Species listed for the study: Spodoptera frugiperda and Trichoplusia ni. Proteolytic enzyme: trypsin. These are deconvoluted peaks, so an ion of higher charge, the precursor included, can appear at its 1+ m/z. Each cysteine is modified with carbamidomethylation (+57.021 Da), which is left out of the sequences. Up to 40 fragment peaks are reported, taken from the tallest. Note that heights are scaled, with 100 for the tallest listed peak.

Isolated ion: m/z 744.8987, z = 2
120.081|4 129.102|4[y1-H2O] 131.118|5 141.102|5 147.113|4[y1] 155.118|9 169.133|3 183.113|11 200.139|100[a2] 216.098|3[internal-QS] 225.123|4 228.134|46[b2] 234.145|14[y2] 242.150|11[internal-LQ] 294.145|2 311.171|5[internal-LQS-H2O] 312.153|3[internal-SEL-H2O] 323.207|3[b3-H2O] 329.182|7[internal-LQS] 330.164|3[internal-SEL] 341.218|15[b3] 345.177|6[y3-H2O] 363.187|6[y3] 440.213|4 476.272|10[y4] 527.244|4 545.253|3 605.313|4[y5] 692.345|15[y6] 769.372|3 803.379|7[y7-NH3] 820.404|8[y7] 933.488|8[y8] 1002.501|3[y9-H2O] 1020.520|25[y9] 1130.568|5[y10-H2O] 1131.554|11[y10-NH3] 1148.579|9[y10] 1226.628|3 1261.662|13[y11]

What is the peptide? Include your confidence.
NILQSLQSELESK - almost certain

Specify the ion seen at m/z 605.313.
What appears at m/z 605.313 is y5, namely the last 5 residues (ELESK), charge 1+.

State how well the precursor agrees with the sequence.
With a calculated m/z of 744.8988, the error comes to -0.2 ppm.

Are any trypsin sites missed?
None.